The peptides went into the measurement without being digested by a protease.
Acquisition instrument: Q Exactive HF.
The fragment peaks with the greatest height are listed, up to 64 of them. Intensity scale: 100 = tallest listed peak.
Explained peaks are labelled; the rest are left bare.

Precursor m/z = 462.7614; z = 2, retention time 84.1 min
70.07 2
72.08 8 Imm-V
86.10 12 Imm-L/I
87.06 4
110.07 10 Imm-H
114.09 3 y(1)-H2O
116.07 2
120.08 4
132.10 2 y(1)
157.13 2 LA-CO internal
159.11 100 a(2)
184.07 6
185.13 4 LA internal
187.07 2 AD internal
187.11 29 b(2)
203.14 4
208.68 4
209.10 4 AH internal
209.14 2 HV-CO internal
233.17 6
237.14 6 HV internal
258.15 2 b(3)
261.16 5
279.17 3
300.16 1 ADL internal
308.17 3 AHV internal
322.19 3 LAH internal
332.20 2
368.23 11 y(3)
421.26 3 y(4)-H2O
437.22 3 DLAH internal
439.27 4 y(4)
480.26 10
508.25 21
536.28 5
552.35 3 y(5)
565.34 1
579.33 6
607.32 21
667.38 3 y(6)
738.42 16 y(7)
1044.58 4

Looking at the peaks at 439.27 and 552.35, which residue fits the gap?
A difference of 113.08 is observed; it matches leucine or isoleucine (L/I), residue mass 113.08.

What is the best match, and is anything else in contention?
SVADLAHVL (prob. 99%)